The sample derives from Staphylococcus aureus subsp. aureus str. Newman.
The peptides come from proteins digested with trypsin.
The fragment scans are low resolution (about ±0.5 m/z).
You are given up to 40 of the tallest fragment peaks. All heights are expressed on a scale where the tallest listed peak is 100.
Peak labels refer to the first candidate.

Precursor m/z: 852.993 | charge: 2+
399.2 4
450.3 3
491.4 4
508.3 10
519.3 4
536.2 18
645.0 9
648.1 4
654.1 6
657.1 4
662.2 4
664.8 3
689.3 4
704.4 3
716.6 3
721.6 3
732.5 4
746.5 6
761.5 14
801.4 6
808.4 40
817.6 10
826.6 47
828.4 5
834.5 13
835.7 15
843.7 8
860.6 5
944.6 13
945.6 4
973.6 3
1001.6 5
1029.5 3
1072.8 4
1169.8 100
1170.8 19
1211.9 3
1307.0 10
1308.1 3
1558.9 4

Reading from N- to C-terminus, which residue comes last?
K, lysine.

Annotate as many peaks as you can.
761.5 [y7], 860.6 [y8], 1072.8 [y10], 1169.8 [y11], 1307.0 [y12], 654.1 [y12(2+)], 746.5 [y14(2+)], 399.2 [b4], 536.2 [b5], 732.5 [b7], 944.6 [b9], 1001.6 [b10], 1211.9 [b12], 657.1 [b13(2+)], 1558.9 [b15], 645.0 [y12-H2O(2+)], 519.3 [b5-NH3], 828.4 [b8-NH3], 508.3 [a5], 817.6 [a8], 945.6 [b9 isotope], 1170.8 [y11 isotope], 1308.1 [y12 isotope]

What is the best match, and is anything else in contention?
* NVNAHPVIVGPITFVK 99%

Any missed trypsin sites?
Missed cleavages: none.

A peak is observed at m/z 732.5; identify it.
That's b7 at m/z 732.5, in other words the first 7 residues (NVNAHPV), charge 1+.

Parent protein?
5-methyltetrahydropteroyltriglutamate--homocysteine methyltransferase (metE, A6QE38), residues 148 to 163.